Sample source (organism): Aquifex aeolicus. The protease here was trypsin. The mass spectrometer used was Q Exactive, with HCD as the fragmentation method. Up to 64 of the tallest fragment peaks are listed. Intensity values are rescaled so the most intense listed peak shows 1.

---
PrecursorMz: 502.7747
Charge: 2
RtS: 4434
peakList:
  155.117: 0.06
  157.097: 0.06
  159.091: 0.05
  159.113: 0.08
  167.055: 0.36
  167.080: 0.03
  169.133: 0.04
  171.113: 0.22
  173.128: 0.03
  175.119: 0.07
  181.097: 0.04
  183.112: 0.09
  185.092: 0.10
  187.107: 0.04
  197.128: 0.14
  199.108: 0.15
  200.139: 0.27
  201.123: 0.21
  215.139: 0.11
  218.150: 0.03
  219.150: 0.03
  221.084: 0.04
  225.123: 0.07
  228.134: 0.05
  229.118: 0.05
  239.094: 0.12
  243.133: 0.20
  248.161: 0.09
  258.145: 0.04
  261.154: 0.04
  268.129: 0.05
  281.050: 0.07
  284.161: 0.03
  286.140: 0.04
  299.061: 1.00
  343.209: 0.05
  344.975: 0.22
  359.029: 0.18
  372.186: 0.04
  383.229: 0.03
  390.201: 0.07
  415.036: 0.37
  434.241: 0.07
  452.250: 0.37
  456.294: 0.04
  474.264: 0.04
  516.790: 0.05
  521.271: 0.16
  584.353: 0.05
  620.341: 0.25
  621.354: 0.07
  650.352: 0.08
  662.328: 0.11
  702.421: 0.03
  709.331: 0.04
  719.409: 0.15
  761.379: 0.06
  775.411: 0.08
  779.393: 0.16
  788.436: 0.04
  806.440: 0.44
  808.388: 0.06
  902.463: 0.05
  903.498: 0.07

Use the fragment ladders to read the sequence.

The uncharged mass of the precursor at m/z 502.7747 (2+) is 1003.535 Da.

y ions read from the C-terminal end; the starting point is water plus a proton (19.018):
y2 248.161: +229.143 = possibly K + T (order not shown)
y3 434.241: +186.080 = W
y4 521.271: +87.030 = S
y5 620.341: +99.070 = V
y6 719.409: +99.068 = V
y7 806.440: +87.031 = S
y8 903.498: +97.058 = P
From: last y ion; to: whole peptide (MH+); difference: 101.04 = T

b series read N-terminus first; origin at a proton (1.007):
b2 199.108: +198.101 = possibly P + T (order not shown)
b3 286.140: +87.032 = S

So far the sequence reads TPSVVSW(229.143 Da), with masses in place of the unread parts.

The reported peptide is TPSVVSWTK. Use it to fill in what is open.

- TK: calculated 229.143, observed 229.143
The whole peptide comes to 1003.534 Da, against 1003.535 measured.

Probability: 99%
Fragment annotation: y2 +TK 248.161, y3 +W 434.241, y4 +S 521.271, y5 +V 620.341, y6 +V 719.409, y7 +S 806.440, y8 +P 903.498, y8^2 452.250, b2 +TP 199.108, b3 +S 286.140, y7-18 788.436, b2-18 181.097, b3-18 268.129, a2 171.113, a3 258.145, int PSV 284.161, int PSVV 383.229, imm. W 159.091